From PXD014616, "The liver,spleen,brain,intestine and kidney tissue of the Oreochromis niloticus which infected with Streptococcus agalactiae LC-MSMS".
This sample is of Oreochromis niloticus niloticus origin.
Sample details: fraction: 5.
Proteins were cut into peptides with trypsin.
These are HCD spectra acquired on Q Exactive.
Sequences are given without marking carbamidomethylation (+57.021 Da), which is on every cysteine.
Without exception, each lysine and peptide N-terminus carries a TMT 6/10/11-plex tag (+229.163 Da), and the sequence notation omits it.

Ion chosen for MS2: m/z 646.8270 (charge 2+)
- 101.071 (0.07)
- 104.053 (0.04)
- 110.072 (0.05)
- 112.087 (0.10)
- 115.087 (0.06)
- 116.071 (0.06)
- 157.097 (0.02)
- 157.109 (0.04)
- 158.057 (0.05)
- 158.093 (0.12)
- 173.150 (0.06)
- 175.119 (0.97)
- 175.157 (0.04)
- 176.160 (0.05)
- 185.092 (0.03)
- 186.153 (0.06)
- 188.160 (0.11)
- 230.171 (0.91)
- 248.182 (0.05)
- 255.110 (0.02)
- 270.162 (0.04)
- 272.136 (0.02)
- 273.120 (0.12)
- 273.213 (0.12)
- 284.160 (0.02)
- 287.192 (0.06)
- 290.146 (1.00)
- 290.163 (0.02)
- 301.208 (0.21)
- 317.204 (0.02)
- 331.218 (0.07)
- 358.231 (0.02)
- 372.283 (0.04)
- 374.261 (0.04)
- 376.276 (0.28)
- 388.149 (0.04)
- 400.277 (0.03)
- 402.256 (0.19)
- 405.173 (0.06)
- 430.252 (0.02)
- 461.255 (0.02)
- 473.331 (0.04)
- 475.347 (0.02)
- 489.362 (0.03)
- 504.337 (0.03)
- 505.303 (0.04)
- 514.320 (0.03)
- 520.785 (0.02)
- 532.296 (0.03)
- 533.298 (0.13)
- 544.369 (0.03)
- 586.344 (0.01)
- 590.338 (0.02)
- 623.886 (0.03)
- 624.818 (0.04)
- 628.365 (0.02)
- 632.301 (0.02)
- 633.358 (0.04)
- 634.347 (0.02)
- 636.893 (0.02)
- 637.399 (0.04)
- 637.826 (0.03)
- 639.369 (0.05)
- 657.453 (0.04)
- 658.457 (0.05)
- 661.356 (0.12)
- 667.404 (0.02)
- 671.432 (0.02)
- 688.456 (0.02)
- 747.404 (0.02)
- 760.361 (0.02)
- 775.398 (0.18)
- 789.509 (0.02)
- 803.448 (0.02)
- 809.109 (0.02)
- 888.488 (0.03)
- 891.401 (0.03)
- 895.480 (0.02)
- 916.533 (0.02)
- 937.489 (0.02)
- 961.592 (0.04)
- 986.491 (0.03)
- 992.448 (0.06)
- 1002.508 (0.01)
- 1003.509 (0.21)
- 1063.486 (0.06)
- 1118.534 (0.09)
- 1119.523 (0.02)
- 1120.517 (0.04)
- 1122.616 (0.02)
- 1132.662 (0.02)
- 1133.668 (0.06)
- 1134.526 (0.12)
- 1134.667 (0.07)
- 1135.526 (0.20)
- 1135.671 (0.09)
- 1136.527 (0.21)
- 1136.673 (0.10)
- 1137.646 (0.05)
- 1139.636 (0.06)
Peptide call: ATMQDLNDR
Estimated probability: 98%
Modifications: only the fixed ones
Chemical formula: C49[13C]4H90N15[15N]O19S
Theoretical neutral mass: 1291.6393 Da
Bond coverage: 6 of 8
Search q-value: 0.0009
Organism: Oreochromis niloticus
Measured neutral mass: 1291.639 Da
Interpreted peaks: [(290.146, "y_2"), (175.119, "y_1"), (230.171, "tag ion"), (1003.509, "b_7"), (301.208, "b_1"), (402.256, "b_2"), (533.298, "b_3"), (158.093, "y_1-NH3"), (661.356, "b_4"), (273.120, "y_2-NH3"), (273.213, "a_1"), (112.087, "R-NH3 immonium"), (1118.534, "b_8"), (101.071, "Q immonium"), (992.448, "y_8"), (104.053, "M immonium"), (505.303, "a_3"), (374.261, "a_2"), (633.358, "a_4"), (157.109, "y_1-H2O"), (891.401, "y_7"), (986.491, "b_7-NH3"), (637.826, "parent-H2O++"), (272.136, "y_2-H2O"), (632.301, "y_5"), (760.361, "y_6")]